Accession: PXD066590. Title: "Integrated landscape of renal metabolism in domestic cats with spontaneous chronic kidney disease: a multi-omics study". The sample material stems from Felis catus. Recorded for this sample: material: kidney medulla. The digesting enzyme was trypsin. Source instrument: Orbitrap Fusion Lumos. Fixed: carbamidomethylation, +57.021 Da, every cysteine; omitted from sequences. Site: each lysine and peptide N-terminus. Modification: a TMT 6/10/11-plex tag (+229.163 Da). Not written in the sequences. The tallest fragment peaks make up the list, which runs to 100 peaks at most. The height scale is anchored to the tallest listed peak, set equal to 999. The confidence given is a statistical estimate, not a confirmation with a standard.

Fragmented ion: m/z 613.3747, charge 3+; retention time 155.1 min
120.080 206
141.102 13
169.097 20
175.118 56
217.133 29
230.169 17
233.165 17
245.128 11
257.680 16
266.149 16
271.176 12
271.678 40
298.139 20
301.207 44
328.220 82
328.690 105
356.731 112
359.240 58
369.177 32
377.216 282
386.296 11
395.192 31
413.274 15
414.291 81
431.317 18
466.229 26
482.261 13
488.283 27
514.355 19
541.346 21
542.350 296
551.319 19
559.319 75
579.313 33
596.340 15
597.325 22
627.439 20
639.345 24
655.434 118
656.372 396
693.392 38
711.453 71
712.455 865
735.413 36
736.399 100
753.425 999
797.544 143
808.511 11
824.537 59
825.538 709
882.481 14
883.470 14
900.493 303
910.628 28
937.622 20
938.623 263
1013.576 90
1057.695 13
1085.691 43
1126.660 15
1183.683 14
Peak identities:
mz,ion
175.12,y1 +R
359.24,y3 +AL
488.28,y4 +E
559.32,y5 +A
656.37,y6 +P
328.69,y6++
753.43,y7 +P
377.22,y7++
900.49,y8 +F
1013.58,y9 +L
1126.66,y10 +L
1183.68,y11 +G
301.21,b1 +A
414.29,b2 +L
542.35,b3 +Q
655.43,b4 +L
712.46,b5 +G
825.54,b6 +L
938.62,b7 +L
1085.69,b8 +F
271.18,y2-NH3
639.35,y6-NH3
735.41,y7-H2O
736.40,y7-NH3
882.48,y8-H2O
883.47,y8-NH3
808.51,b6-NH3
386.30,a2
514.36,a3
627.44,a4
797.54,a6
910.63,a7
1057.70,a8
141.10,int. PA-CO
169.10,int. PA
217.13,int. FP-CO
245.13,int. FP
266.15,int. PPA
298.14,int. PAE
369.18,int. PAEA
395.19,int. PPAE
466.23,int. PPAEA
482.26,int. PAEAL
579.31,int. PPAEAL
120.08,immonium F
230.17,tag ion
Sequence: ALQLGLLFPPAEALR
Estimated probability: 0.99
Chemical formula: C84[13C]4H145N20[15N]O21
Share of listed intensity explained: 91%
Source protein: Enoyl-CoA delta isomerase 1 (ECI1, A0ABI7WFY7)
Location: 335-349
Species: Felis catus
Order not shown by the fragments: A13-L14